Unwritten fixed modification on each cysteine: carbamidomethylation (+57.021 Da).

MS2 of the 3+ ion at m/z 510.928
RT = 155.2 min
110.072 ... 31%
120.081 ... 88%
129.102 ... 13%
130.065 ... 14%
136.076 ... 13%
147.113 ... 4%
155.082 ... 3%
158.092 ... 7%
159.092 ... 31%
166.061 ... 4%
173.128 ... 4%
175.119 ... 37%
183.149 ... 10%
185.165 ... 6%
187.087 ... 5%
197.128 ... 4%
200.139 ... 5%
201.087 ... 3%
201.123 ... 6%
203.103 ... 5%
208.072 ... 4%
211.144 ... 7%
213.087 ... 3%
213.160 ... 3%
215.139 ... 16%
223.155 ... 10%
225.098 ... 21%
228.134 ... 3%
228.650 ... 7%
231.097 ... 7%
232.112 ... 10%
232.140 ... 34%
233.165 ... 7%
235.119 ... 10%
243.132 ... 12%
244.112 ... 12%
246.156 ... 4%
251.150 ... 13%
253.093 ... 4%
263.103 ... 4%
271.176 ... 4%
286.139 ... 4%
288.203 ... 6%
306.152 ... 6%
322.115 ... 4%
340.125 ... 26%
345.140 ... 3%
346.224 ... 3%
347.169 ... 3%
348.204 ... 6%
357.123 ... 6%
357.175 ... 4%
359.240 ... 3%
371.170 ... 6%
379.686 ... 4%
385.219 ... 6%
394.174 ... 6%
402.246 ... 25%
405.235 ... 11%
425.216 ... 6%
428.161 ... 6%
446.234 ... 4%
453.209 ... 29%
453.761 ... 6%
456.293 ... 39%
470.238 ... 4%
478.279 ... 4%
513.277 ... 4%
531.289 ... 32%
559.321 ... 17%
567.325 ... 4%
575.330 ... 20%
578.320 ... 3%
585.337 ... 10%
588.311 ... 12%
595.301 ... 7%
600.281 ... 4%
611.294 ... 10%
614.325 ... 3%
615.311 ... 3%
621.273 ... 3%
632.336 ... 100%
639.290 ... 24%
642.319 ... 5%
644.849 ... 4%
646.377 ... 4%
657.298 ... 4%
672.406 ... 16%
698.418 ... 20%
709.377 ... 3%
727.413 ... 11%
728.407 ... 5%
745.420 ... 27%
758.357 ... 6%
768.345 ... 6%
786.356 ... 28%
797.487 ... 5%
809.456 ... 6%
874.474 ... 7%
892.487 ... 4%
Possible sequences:
#1 SHDLWFLTENIR | 98%
Modified residues: none; Theoretical neutral mass: 1529.7627 Da; Intensity explained: 56%; Cleavages seen: 10 of 11
Peaks accounted for:
y5 632.34
immonium F 120.08
y1 175.12
y4 531.29
immonium H 110.07
immonium W 159.09
b4 453.21
b6 786.36
y6 745.42
b3 340.13
y3 402.25
b5 639.29
b2 225.10
int. LT 215.14
y6-H2O 727.41
a5 611.29
int. TE 231.10
y7-H2O 874.47
y1-NH3 158.09
y2 288.20
y3-NH3 385.22
b6-H2O 768.35
a4 425.22
int. TE-CO 203.10
int. NI-CO 200.14
b3-H2O 322.12
int. LT-H2O 197.13
y4-H2O 513.28
int. ENI 357.18
y7 892.49
y2-NH3 271.18
int. HD 253.09
y5-H2O 614.33
b5-H2O 621.27
int. TE-H2O 213.09
y5-NH3 615.31
int. TEN 345.14
int. NI 228.13

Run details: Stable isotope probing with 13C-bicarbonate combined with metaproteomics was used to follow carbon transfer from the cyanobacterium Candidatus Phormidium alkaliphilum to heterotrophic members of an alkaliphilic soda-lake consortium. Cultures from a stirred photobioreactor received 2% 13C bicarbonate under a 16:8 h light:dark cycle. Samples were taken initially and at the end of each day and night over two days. Conditions of this sample: organism: cyanobacterial consortium (Candidatus Phormidium alkaliphilum with heterotrophic bacteria); material: cell pellet; treatment: 13C-bicarbonate (2% 13C); setting: stirred photobioreactor, 16:8 h light:dark. Digestion of the proteins employed trypsin. Instrument: Q Exactive (fragmentation by HCD).